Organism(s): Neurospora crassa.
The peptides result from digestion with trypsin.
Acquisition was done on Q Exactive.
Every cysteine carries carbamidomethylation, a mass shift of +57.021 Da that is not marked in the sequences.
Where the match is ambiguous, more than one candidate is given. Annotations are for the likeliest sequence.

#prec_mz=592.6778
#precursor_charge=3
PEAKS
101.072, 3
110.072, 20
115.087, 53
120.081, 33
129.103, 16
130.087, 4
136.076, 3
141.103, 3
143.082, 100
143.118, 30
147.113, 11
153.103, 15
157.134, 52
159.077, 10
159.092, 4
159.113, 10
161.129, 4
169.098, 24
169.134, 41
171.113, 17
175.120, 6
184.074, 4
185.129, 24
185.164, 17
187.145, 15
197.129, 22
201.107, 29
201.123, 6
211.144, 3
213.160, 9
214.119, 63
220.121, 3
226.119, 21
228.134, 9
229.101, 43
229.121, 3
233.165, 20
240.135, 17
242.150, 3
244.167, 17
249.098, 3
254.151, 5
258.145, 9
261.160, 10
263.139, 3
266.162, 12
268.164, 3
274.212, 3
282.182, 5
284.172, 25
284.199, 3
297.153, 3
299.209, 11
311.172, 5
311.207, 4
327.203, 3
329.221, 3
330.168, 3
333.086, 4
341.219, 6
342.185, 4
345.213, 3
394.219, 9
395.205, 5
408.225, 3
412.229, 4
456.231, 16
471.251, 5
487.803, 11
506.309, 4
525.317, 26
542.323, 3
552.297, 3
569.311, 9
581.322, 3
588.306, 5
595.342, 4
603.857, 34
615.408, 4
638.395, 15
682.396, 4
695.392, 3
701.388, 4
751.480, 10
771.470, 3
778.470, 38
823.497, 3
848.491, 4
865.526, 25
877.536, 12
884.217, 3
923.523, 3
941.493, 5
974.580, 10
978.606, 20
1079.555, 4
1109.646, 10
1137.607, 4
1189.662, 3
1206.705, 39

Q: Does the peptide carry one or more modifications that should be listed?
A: None.

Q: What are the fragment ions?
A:
m/z 147.11: y1 +K
m/z 284.17: y2 +H
m/z 412.23: y3 +Q
m/z 525.32: y4 +L
m/z 638.40: y5 +L
m/z 751.48: y6 +L
m/z 865.53: y7 +N
m/z 978.61: y8 +I
m/z 1109.65: y9 +M
m/z 1206.71: y10 +P
m/z 603.86: y10(2+)
m/z 143.08: b2 +AA
m/z 214.12: b3 +A
m/z 327.20: b4 +I
m/z 471.25: b6 +GS
m/z 129.10: y1-18
m/z 130.09: y1-17
m/z 266.16: y2-18
m/z 394.22: y3-18
m/z 395.21: y3-17
m/z 848.49: y7-17
m/z 1189.66: y10-17
m/z 595.34: y10-17(2+)
m/z 115.09: a2
m/z 299.21: a4
m/z 240.14: IGS-18 internal
m/z 242.15: AIG internal
m/z 258.15: IGS internal
m/z 341.22: INL internal
m/z 342.19: PMI internal
m/z 456.23: PMIN internal
m/z 569.31: PMINL internal
m/z 682.40: PMINLL internal
m/z 101.07: imm. Q
m/z 110.07: imm. H

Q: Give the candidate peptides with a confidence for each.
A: AAAIGSVPMINLLLQHK (very high)

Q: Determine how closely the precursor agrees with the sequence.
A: The m/z calculates to 592.6782, so the error is -0.7 ppm.